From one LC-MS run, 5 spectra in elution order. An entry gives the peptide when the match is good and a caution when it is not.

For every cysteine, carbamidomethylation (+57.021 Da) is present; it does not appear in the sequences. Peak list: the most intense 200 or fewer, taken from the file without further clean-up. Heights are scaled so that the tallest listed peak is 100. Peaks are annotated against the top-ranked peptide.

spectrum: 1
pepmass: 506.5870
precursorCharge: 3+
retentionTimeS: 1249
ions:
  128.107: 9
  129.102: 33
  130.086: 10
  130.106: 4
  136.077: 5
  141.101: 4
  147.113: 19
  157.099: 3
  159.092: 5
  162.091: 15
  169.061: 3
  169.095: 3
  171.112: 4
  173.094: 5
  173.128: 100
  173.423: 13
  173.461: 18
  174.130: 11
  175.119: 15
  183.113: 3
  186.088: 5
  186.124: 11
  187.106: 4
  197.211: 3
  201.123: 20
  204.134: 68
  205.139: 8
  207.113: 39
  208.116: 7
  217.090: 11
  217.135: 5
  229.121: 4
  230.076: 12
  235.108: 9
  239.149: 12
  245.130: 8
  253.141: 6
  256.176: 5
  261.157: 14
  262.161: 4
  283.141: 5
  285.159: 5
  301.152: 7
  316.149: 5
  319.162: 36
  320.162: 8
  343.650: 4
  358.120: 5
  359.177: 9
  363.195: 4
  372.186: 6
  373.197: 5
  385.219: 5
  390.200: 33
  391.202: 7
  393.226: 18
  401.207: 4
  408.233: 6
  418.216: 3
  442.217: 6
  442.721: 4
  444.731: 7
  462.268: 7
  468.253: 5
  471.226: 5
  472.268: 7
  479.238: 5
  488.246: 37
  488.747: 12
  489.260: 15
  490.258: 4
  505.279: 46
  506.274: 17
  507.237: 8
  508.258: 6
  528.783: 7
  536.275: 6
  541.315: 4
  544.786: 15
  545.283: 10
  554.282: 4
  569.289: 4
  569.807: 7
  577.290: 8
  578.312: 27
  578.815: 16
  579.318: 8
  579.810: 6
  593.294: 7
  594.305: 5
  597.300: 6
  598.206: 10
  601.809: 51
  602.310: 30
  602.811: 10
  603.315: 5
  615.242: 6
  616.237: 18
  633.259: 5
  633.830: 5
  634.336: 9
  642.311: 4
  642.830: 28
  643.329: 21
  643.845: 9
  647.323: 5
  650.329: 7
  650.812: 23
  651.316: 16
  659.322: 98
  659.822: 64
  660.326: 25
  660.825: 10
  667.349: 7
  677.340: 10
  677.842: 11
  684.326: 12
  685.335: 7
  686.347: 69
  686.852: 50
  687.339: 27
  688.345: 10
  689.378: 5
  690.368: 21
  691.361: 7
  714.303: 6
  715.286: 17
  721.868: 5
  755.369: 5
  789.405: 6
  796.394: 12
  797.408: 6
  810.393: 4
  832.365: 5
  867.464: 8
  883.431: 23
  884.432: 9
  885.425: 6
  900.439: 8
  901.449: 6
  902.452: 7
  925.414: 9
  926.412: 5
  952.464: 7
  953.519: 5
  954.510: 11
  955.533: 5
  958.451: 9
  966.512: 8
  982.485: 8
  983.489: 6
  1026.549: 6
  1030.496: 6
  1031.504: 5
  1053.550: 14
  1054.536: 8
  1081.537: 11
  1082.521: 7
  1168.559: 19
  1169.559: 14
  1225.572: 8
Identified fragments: 175.119 (y1 +R), 393.226 (y3 +FA), 508.258 (y4 +D), 401.207 (y6^2 +HR), 444.731 (y7^2 +S), 488.246 (y8^2 +S), 544.786 (y9^2 +I), 601.809 (y10^2 +N), 659.322 (y11^2 +D), 201.123 (b2 +SL), 316.149 (b3 +D), 647.323 (y5-NH3), 958.451 (y8-NH3), 479.238 (y8-H2O^2), 536.275 (y9-NH3^2), 593.294 (y10-NH3^2), 650.329 (y11-H2O^2), 650.812 (y11-NH3^2), 183.113 (b2-H2O), 173.128 (a2), 174.130 (a2+i), 488.747 (y8^2+i), 545.283 (y9^2+i), 602.310 (y10^2+i), 602.811 (y10^2+2i), 603.315 (y10^2+3i), 651.316 (y11-NH3^2+i), 659.822 (y11^2+i), 660.326 (y11^2+2i), 660.825 (y11^2+3i)
Proposed sequence: SLDNISSHRDFAR
Posterior probability: 99%
Other contenders: none close
Formula: C63H100N22O22
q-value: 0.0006
Protein match: Outer membrane autotransporter barrel domain protein (HMPREF0397_1639, D5REK4)
Location: 3123-3135

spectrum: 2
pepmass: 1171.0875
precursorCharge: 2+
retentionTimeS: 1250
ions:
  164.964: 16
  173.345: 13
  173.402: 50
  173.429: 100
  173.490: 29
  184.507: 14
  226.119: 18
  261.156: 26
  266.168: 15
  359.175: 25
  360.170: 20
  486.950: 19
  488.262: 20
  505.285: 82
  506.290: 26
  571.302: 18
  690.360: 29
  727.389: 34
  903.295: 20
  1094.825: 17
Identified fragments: no assignments
Proposed sequence: unidentified

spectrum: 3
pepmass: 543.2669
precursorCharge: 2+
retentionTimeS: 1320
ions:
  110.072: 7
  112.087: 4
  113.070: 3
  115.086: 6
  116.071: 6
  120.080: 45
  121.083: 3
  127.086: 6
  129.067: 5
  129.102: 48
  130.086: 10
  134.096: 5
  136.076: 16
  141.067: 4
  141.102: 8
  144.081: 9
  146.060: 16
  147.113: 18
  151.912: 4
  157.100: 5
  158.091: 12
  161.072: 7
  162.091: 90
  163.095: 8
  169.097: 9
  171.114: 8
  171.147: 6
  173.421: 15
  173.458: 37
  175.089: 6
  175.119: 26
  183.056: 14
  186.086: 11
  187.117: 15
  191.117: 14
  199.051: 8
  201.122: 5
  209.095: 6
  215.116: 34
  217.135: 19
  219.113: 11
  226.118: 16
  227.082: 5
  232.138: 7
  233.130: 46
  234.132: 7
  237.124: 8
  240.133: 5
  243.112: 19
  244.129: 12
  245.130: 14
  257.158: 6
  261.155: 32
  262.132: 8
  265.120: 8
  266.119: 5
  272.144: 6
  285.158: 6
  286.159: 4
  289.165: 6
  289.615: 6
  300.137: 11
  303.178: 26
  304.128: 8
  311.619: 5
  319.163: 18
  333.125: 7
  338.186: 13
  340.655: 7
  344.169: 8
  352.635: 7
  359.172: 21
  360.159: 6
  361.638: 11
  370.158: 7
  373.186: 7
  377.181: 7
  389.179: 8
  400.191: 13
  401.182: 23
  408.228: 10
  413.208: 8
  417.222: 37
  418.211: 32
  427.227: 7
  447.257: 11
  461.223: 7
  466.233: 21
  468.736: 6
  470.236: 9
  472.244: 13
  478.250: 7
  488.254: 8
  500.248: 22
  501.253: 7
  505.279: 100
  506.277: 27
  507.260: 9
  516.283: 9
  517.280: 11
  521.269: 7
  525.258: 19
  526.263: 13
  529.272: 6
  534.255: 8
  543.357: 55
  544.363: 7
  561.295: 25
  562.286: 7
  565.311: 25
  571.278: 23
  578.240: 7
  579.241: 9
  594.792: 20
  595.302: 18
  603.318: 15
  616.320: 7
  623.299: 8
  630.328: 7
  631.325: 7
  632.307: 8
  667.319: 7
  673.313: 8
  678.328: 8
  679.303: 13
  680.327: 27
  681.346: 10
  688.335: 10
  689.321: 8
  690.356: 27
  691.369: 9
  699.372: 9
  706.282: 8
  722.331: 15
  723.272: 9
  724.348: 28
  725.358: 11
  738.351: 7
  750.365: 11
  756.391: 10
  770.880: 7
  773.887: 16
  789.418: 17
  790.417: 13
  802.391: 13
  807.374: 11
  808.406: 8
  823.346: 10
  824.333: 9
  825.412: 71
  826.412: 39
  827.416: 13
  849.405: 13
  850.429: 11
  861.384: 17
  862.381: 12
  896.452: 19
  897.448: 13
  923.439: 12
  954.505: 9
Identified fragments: no assignments
Proposed sequence: none found

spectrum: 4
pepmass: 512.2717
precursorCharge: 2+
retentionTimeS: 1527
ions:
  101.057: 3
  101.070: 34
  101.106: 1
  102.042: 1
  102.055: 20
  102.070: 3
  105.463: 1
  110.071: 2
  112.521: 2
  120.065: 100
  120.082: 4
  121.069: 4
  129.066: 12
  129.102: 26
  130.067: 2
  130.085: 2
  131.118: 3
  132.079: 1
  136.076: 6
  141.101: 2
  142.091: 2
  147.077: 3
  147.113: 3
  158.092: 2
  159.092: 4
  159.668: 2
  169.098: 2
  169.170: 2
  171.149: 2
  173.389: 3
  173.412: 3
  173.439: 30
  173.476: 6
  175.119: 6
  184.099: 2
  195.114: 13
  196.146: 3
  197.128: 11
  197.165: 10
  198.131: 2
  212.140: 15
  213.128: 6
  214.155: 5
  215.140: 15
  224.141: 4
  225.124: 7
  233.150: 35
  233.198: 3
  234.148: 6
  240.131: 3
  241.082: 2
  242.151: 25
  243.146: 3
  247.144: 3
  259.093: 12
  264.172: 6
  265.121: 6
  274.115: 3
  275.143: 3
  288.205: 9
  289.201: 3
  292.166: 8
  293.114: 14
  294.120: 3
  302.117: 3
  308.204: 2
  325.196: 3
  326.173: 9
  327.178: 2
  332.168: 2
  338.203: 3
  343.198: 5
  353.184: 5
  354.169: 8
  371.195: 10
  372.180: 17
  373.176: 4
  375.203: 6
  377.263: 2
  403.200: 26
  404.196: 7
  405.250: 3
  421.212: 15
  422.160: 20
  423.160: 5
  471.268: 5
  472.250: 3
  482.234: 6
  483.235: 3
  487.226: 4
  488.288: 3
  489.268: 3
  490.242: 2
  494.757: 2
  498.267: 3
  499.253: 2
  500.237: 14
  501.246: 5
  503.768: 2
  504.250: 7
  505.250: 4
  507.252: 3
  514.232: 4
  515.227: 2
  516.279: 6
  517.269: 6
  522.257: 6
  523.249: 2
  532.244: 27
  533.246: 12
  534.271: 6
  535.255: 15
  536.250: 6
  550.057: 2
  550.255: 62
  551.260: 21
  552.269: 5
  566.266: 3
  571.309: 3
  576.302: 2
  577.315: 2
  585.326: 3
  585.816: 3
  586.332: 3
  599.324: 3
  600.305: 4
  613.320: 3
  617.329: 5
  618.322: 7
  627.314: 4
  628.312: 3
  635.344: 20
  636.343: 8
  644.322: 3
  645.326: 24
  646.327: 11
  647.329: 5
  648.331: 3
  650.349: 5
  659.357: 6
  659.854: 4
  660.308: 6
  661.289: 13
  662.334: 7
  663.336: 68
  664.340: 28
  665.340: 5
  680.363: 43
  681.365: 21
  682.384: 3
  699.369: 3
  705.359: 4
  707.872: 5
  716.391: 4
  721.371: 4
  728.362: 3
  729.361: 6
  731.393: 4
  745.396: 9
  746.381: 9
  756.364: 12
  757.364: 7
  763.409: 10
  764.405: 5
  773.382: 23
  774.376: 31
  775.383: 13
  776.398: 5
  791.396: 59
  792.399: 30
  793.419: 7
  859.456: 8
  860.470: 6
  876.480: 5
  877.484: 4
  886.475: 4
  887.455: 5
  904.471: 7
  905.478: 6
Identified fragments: no assignments
Proposed sequence: no confident match

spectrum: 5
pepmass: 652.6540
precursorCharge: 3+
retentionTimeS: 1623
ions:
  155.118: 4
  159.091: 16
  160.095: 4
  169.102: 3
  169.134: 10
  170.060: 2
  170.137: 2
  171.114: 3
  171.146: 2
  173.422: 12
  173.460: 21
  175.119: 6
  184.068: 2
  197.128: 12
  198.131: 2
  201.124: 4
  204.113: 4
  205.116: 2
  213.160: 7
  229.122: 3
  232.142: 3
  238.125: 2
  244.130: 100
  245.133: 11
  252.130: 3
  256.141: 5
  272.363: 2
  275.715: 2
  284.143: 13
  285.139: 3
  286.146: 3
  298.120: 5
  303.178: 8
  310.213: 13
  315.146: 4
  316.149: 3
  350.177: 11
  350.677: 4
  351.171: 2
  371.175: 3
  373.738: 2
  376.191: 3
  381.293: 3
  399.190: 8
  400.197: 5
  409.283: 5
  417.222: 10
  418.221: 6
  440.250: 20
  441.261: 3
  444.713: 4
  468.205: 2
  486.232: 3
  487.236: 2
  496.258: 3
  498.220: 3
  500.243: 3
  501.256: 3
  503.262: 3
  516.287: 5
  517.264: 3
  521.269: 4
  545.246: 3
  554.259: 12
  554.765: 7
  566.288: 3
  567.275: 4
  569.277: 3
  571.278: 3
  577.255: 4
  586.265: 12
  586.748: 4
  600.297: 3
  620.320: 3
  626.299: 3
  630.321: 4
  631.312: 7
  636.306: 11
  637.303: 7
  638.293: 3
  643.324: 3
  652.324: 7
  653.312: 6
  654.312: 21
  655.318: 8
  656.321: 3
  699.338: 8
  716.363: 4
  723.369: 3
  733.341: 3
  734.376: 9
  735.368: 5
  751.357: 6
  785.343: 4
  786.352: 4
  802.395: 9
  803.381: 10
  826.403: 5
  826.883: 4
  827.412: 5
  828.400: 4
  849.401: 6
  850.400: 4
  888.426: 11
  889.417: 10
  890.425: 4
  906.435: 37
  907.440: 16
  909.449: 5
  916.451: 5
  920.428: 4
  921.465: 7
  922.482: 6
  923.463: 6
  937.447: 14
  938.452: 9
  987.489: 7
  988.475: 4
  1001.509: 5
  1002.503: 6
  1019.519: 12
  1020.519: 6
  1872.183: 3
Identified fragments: no assignments
Proposed sequence: unidentified

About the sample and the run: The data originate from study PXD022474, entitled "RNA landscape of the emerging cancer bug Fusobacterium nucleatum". Sample organism: Fusobacterium nucleatum subsp. nucleatum ATCC 23726. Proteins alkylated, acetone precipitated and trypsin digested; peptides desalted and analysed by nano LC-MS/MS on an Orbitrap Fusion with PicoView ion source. Sample details: strain: ATCC 23726. The sample was digested using trypsin. Recorded with HCD fragmentation (instrument: Orbitrap Fusion).